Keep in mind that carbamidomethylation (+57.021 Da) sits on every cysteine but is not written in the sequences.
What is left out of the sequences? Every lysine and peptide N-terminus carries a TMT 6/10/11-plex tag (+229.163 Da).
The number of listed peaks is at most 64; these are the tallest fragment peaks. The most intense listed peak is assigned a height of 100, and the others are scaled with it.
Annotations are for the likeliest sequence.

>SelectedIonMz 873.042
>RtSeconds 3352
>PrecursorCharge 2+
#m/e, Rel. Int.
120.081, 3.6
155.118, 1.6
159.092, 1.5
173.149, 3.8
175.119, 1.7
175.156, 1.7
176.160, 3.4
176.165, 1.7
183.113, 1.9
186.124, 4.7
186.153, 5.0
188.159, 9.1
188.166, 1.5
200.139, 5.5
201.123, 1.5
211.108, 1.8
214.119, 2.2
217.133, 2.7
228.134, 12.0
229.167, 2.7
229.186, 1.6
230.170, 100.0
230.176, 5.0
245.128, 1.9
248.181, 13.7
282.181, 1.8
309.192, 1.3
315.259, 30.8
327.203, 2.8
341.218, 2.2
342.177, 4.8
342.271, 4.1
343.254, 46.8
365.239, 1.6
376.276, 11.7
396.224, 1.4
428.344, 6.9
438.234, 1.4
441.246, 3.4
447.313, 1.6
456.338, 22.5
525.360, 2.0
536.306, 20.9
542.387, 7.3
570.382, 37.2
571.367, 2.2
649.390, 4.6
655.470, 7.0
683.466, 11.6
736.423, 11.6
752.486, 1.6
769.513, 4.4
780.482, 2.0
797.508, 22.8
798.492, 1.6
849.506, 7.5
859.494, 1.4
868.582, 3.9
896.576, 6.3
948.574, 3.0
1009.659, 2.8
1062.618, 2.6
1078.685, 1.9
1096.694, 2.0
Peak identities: 376.276 [y1], 536.306 [y2], 649.390 [y3], 736.423 [y4], 849.506 [y5], 948.574 [y6], 1062.618 [y7], 343.254 [b1], 456.338 [b2], 570.382 [b3], 683.466 [b4], 797.508 [b5], 896.576 [b6], 1009.659 [b7], 1096.694 [b8], 780.482 [b5-NH3], 1078.685 [b8-H2O], 315.259 [a1], 428.344 [a2], 542.387 [a3], 655.470 [a4], 769.513 [a5], 868.582 [a6], 183.113 [internal LS-H2O], 186.124 [internal NV-CO], 200.139 [internal IN-CO], 201.123 [internal LS], 214.119 [internal NV], 228.134 [internal IN], 327.203 [internal INV], 341.218 [internal INI], 342.177 [internal NIN], 441.246 [internal NINV], 230.170 [cleaved tag]
Best hit: LININVLSICK
Assignment confidence: 99%
Theoretical neutral mass: 1744.0687 Da; Backbone bonds with an ion: 10 of 10; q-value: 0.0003; Source protein: Very-long-chain 3-oxoacyl-CoA reductase (Hsd17b12, Q6P7R8)

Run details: The sample was prepared from Rattus norvegicus. The sample: material: whole brain. Enzyme: trypsin. Run on Orbitrap Fusion, fragmented with HCD.